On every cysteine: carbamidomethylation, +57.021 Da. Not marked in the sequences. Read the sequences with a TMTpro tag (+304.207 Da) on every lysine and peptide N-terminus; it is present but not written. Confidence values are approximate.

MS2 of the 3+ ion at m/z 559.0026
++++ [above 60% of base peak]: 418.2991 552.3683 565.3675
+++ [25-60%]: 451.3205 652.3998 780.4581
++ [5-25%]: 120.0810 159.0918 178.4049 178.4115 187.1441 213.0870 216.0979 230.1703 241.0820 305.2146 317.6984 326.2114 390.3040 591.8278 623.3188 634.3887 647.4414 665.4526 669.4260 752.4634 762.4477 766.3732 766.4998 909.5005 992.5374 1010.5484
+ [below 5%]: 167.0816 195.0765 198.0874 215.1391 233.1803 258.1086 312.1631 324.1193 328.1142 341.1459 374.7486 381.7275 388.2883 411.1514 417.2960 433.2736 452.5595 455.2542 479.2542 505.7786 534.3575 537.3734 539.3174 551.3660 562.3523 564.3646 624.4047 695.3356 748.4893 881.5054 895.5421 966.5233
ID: IFSQETLTK [confident, 99%]
Chemical formula: C64[13C]14H129N13[15N]4O22; Calculated monoisotopic mass: 1673.9849 Da; Precursor mass error: +0.6 ppm; Protein match: Prenylcysteine oxidase 1 (PCYOX1, Q9UHG3); Position in protein: 407-415; Taxon: Homo sapiens; Precursor neutral mass: 1673.986 Da; Order not fixed by the main ion series: none
Peak annotations: 120.08 is immonium F, 187.14 is int TL-CO, 198.09 is int SQ-H2O, 215.14 is int TL, 216.10 is int SQ, 258.11 is int QE, 305.21 is tag ion, 374.75 is y4-H2O²⁺, 390.30 is a1, 418.30 is b1, 451.32 is y1, 534.36 is y2-H2O, 537.37 is a2, 552.37 is y2, 565.37 is b2, 624.40 is a3, 634.39 is b3-H2O, 647.44 is y3-H2O, 652.40 is b3, 665.45 is y3, 748.49 is y4-H2O, 752.46 is a4, 762.45 is b4-H2O, 766.50 is y4, 780.46 is b4, 881.51 is a5, 895.54 is y5, 909.50 is b5, 992.54 is b6-H2O, 1010.55 is b6

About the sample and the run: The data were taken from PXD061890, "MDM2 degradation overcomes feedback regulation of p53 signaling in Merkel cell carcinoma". Taxon: Homo sapiens. Digestion enzyme: trypsin. Measured on Orbitrap Fusion Lumos (HCD).